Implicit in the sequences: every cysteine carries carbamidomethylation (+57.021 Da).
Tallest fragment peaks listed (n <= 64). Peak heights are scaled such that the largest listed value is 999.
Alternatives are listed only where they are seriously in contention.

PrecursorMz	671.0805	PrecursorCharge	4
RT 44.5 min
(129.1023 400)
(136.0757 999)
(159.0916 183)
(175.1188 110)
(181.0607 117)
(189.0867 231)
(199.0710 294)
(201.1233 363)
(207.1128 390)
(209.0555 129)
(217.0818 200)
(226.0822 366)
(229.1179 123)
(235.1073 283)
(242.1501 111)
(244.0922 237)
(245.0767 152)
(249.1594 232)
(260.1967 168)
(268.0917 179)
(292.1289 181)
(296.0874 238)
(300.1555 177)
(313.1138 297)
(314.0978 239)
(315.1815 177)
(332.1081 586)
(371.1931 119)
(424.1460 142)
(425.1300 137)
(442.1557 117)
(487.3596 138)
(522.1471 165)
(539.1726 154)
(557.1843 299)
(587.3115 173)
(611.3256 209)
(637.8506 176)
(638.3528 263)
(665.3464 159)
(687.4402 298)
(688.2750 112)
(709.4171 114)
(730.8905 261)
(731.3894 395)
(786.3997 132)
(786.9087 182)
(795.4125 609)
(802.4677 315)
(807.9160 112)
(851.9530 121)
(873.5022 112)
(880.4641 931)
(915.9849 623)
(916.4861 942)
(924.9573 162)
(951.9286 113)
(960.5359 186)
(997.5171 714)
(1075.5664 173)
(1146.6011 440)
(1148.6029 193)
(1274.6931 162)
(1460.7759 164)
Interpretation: ENSEDIYAGIEWKADSADAEKVIK 0.99
Elemental formula: C117H181N29O43 | Calculated monoisotopic mass: 2680.2868 Da | Precursor mass error: +2.3 ppm | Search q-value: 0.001 | Protein: Isocitrate dehydrogenase [NADP] (icd, P08200) | Stretches of unproven order: E1-N2, S3-I6, A19-E20, K21-V22, I23-K24
Fragment matches: 136.0757: Y immonium, 916.4861: y17 2+ M+1, 880.4641: y16 2+, 997.5171: y18 2+, 915.9849: y17 2+, 795.4125: y14 2+, 332.1081: internal SED, 1146.6011: y11, 129.1023: y1-H2O, 731.3894: y13 2+ M+1, 207.1128: internal YA-CO, 226.0822: b2-H2O, 201.1233: internal DI-CO, 802.4677: y7, 557.1843: b5-H2O, 687.4402: y6, 313.1138: b3-H2O, 199.0710: internal SE-H2O, 235.1073: internal YA, 638.3528: y12 2+ M+1, 730.8905: y13 2+, 314.0978: b3-NH3, 244.0922: b2, 189.0867: internal SE-CO, 217.0818: internal SE, 960.5359: y9, 159.0916: W immonium, 292.1289: internal YAG, 300.1555: internal GIE, 315.1815: internal WK, 637.8506: y12 2+, 1075.5664: y10, 587.3115: y16 3+, 260.1967: y2, 1460.7759: y13, 1274.6931: y12, 665.3464: y18 3+, 245.0767: internal ED, 487.3596: y4, 786.3997: y14-H2O 2+, 229.1179: internal DI, 851.9530: y15 2+, 371.1931: internal AGIE, 442.1557: b4-H2O, 873.5022: y8, 688.2750: b6, 242.1501: internal AGI

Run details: The sample under study is from Escherichia coli. E. coli K-12 lysate SEC-fractionated, crosslinked with DSS, pooled, reduced/alkylated, LysC/trypsin digested, SCX and hSAX fractionated; nano-RP C18 50 cm LC, Q Exactive HF (or Fusion Lumos), top10 stepped-HCD, precursors z=3-6. Proteins were proteolysed with trypsin.